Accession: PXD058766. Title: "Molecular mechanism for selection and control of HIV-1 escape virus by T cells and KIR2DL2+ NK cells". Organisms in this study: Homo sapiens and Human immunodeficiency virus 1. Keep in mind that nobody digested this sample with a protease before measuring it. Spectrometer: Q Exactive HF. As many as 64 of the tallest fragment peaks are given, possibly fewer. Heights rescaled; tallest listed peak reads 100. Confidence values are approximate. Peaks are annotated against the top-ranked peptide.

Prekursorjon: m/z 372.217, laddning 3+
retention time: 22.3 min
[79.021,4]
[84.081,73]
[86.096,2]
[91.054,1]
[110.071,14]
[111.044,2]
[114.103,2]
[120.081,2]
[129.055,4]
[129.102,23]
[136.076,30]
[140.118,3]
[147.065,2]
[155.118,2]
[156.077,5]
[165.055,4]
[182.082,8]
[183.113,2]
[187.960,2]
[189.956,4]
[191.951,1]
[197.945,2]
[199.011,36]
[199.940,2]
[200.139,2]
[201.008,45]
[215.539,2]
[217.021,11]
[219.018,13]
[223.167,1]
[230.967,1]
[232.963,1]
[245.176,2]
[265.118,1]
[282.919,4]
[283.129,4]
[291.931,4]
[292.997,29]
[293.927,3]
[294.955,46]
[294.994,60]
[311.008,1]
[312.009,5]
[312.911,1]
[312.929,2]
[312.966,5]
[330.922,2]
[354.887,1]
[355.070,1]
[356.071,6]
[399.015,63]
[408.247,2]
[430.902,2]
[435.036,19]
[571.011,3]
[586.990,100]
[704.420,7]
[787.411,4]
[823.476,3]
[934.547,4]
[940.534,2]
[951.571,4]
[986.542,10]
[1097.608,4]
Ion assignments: y1 (182.082), y2 (283.129), y6 (787.411), y8 (986.542), b2 (200.139), b6 (704.420), y2-H2O (265.118), b2-NH3 (183.113), b7-NH3(2+) (408.247), imm K-NH3 (84.081), imm Y (136.076)
Best hit: KAKYRGKTY (good, 90%)
Modifications: none | Calculated monoisotopic mass: 1113.6295 Da | Bond coverage: 6 of 8 | Species: Homo sapiens | Measured neutral mass: 1113.629 Da